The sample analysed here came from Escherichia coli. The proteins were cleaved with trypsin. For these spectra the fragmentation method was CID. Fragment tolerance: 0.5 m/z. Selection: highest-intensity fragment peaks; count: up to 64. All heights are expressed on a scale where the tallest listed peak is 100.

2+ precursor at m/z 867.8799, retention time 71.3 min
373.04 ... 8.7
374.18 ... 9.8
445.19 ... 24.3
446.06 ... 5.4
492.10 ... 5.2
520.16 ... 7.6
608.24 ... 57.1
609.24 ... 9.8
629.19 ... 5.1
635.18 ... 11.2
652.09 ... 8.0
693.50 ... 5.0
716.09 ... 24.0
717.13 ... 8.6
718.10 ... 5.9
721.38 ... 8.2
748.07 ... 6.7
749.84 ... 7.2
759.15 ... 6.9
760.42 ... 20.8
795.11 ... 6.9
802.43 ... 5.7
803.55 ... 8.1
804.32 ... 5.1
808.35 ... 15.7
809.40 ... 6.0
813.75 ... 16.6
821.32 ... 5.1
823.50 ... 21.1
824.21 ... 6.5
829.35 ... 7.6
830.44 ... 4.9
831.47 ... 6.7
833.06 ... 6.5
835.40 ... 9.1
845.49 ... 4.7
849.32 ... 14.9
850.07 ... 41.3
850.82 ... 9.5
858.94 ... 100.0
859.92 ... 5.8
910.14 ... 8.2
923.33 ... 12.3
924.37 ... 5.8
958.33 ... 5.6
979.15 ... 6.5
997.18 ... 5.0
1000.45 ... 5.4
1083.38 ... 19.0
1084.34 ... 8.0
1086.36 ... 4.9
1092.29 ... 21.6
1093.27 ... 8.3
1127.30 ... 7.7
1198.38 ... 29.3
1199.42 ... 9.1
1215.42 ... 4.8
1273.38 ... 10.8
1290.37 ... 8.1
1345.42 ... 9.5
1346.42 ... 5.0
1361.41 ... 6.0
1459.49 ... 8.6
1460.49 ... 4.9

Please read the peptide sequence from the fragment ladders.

Given a precursor m/z of 867.8799 and a charge of 2+, the neutral mass equals 1733.745 Da.

y fragments, read from the C-terminus, starting with one water and one proton (19.018):
y? 374.18: +355.16 = an unassigned stretch
y? 445.19: +71.01 = A
y? 608.24: +163.05 = Y
y? 721.38: +113.14 = L/I
y? 808.35: +86.97 = S
y? 923.33: +114.98 = D
y? 1083.38: +160.05 = C(+57.02)
y? 1198.38: +115.00 = D
y? 1345.42: +147.04 = F
y? 1459.49: +114.07 = N
MH+ - last y ion: 275.26 = a gap that could be C(+57.02) + D, or F + K/Q, or K/Q + M(+15.99)

From a start of one proton (1.007), the b ions read from the N-terminal end:
b? 652.09: +651.08 = an unassigned stretch
b? 1127.30: +475.21 = an unassigned stretch
b? 1290.37: +163.07 = Y
b? 1361.41: +71.04 = A
Remainder from the last b ion to MH+ minus water: 355.33 = an unassigned stretch

What the steps support is <gap 275.26>NFDC[Carbamidomethyl]DSLYA<gap 355.16>; they leave the rest open. Any L could be I.

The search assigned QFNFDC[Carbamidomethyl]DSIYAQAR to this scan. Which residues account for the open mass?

The gap of 275.26 is QF, calculated 275.127.
The gap of 355.16 is QAR, calculated 355.197.
The peptide's calculated mass is 1733.747 Da.

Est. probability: 0.99
Peak assignments: y3 (374.18) | y4 (445.19) | y5 (608.24) | y6 (721.38) | y7 (808.35) | y8 (923.33) | y9 (1083.38) | y10 (1198.38) | y11 (1345.42) | y12 (1459.49) | b5 (652.09) | b9 (1127.30) | b10 (1290.37) | b11 (1361.41) | b3-17 (373.04) | b4-17 (520.16) | b5-17 (635.18) | b6-17 (795.11) | b7-17 (910.14) | b8-17 (997.18) | b10-17 (1273.38) | precursor-18(2+) (858.94) | y4 13C (446.06) | y5 13C (609.24) | y7 13C (809.40) | y8 13C (924.37) | y9 13C (1084.34) | y10 13C (1199.42) | y11 13C (1346.42) | y12 13C (1460.49)